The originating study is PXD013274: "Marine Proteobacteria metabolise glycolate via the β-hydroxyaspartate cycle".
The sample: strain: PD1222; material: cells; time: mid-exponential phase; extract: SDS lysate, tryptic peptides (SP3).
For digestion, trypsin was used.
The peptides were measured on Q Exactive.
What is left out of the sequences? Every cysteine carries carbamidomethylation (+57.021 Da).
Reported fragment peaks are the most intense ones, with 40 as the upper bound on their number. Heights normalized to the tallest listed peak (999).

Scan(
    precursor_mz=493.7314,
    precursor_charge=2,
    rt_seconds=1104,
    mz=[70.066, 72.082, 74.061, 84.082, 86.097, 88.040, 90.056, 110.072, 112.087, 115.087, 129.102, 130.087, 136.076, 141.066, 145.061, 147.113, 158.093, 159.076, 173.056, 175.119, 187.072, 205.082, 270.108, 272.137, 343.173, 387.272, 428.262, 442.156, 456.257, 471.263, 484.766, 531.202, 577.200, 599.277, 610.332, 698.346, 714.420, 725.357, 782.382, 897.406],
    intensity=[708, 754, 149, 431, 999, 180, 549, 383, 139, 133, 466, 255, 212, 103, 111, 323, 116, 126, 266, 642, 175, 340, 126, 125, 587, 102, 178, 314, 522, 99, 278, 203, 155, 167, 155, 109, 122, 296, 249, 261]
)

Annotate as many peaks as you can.
y1 +A at 90.06, y2 +D at 205.08, y6 at 531.20, b2 +AD at 187.07, b3 +R at 343.17, b4 +L at 456.26, b6 +PG at 610.33, b7 +D at 725.36, b8 +G at 782.38, b9 +D at 897.41, a2 at 159.08, a4 at 428.26, int(GD-CO) at 145.06, int(GD) at 173.06, int(PGD) at 270.11, int(DR) at 272.14, int(PGDGD) at 442.16, imm. P at 70.07, imm. L/I at 86.10, imm. D at 88.04, imm. R-NH3 at 112.09

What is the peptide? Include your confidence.
ADRLPGDGDA, 99%

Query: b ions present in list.
b2, b3, b4, b6, b7, b8 and b9.

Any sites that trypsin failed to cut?
1 found, after R3.

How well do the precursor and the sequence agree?
Computed m/z 493.7305, giving +1.8 ppm error.

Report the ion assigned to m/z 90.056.
The ion y1 accounts for m/z 90.056: the last residue (A), charge 1+.